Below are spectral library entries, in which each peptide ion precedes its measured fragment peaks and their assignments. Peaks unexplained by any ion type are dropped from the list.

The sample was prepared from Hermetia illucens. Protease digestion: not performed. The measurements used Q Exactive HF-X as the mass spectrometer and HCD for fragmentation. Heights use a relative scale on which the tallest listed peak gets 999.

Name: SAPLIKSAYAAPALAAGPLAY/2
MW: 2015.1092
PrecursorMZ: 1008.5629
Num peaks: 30
226.119 443 AGP internal
240.135 332 AAP internal
256.130 206 b3
268.166 733 GPL internal
282.181 967 APL internal
324.229 242 PLI internal
339.203 999 AGPL internal
351.203 176 b4-H2O
353.218 543 APAL internal
369.214 496 b4
424.254 400 PALAA internal
463.256 853 y4
481.277 603 PALAAG internal
482.295 459 b5
520.277 494 y5
537.305 188 b11²⁺
585.830 187 b12²⁺
591.315 226 y6
621.350 462 b13²⁺
677.892 234 b14²⁺
713.409 185 b15²⁺
768.466 173 b8
931.527 168 b9
932.537 185 b9 13C
943.524 410 y10
1002.563 277 b10
1073.599 866 b11
1241.694 230 b13
1425.811 189 b15
1553.873 195 b17
Reliability: almost certain

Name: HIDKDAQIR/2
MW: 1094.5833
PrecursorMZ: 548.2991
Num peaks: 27
84.045 81 imm. Q-NH3
84.081 173 imm. K-NH3
86.097 77 imm. L/I
88.040 13 imm. D
101.071 32 imm. Q
110.072 999 imm. H
112.087 16 imm. R-NH3
175.119 105 y1
223.155 761 a2
244.130 33 DK internal
251.150 329 b2
288.203 16 y2
348.166 58 b3-H2O
366.177 51 b3
423.229 22 y7²⁺
479.768 40 y8²⁺
487.299 212 y4
539.296 23 p-H2O²⁺
539.791 19 p-NH3²⁺
591.292 18 b5-H2O
602.326 80 y5
609.302 17 b5
730.422 157 y6
808.396 14 b7
828.425 37 y7-NH3
845.448 557 y7
958.531 151 y8
Reliability: almost certain

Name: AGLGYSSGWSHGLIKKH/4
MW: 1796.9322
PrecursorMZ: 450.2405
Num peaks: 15
129.066 126 b2
136.076 902 imm. Y
156.077 999 y1
159.092 214 imm. W
284.171 84 y2
412.267 60 y3
416.761 62 y7²⁺
460.278 115 y8²⁺
581.828 138 y10²⁺
625.343 124 y11²⁺
668.857 158 y12²⁺
695.460 96 y6
778.900 53 y14²⁺
832.512 45 y7
919.544 47 y8
Reliability: almost certain

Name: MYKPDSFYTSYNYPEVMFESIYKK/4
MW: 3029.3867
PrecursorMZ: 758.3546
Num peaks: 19
267.117 269 a2
275.207 95 y2
300.119 89 PDS internal
326.171 190 PEV internal
365.146 176 SYN internal
438.271 130 y3
447.188 115 PDSF internal
638.390 176 y5
685.855 502 y11²⁺
722.315 92 b6
733.325 77 PEVMFE internal
824.406 76 y13²⁺
869.385 399 b7
914.500 323 y7
1032.450 97 b8
1045.539 365 y8
1144.604 192 y9
1273.659 117 y10
1370.703 999 y11
Reliability: almost certain

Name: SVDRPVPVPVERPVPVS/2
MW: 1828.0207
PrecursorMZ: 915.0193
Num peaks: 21
159.113 76 a2
169.134 135 PV-CO internal
187.108 68 b2
197.128 245 PV internal
302.170 282 y3
430.240 57 a4
458.237 471 b4
637.330 63 b6-NH3
654.384 144 y6
666.382 185 b12²⁺
764.451 999 y14²⁺
850.475 131 b8
862.492 162 b16²⁺
871.502 183 y16²⁺
906.014 280 p-H2O²⁺
906.511 392 p-NH3²⁺
979.555 143 y9
1175.675 353 y11
1314.700 60 b12-NH3
1371.806 436 y13
1510.835 137 b14-NH3
Reliability: almost certain